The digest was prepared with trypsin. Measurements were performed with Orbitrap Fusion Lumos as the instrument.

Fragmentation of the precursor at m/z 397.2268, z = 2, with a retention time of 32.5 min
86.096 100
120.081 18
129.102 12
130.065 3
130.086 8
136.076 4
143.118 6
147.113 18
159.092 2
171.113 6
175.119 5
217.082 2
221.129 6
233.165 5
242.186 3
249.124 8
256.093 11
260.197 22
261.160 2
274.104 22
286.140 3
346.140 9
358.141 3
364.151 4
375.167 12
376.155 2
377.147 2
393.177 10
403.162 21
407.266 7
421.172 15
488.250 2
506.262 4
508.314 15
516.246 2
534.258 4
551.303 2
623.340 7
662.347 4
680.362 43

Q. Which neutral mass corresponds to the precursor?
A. Neutral mass = 2 × (m/z − 1.00728) = 792.439 Da.

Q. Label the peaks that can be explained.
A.
  147.113 y1 +K
  260.197 y2 +I
  407.266 y3 +F
  508.314 y4 +T
  623.340 y5 +D
  680.362 y6 +G
  171.113 b2 +LG
  286.140 b3 +D
  534.258 b5 +TF
  129.102 y1-H2O
  130.086 y1-NH3
  242.186 y2-H2O
  662.347 y6-H2O
  516.246 b5-H2O
  143.118 a2
  506.262 a5
  217.082 int DT
  221.129 int TF-CO
  233.165 int FI-CO
  249.124 int TF
  256.093 int GDT-H2O
  261.160 int FI
  274.104 int GDT
  346.140 int DTF-H2O
  364.151 int DTF
  421.172 int GDTF
  86.096 immonium L/I
  120.081 immonium F

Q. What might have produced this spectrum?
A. LGDTFIK (0.90)

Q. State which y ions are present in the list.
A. y1, y2, y3, y4, y5 and y6.